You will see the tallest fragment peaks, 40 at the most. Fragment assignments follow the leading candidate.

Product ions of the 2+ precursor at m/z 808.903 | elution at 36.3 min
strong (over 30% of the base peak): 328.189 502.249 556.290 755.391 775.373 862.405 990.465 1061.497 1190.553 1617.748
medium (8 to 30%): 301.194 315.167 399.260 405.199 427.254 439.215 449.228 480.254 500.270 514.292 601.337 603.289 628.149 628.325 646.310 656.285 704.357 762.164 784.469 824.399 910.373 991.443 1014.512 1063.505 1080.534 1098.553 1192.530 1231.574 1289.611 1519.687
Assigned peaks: 405.199 -> y3 +EEK, 502.249 -> y4 +P, 603.289 -> y5 +T, 704.357 -> y6 +T, 775.373 -> y7 +A, 862.405 -> y8 +S, 990.465 -> y9 +Q, 1061.497 -> y10 +A, 1190.553 -> y11 +E, 1289.611 -> y12 +V, 328.189 -> b3 +VEV, 427.254 -> b4 +V, 556.290 -> b5 +E, 755.391 -> b7 +AQ, 1014.512 -> b10 +SAT, 824.399 -> b8-H2O, 399.260 -> a4
ID: VEVVEAQSATTPEEK (99%)
Mods: none | Share of listed intensity explained: 64% | Protein's organism: Escherichia coli | Observed mass: 1615.791 Da

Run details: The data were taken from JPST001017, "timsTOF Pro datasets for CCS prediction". organism=Escherichia coli. The sample: run type: fraction series; extract: tryptic digest, SCX StageTip fractionation; fraction: SCX fraction 2. Digestion: trypsin. Instrument for these spectra: timsTOF Pro.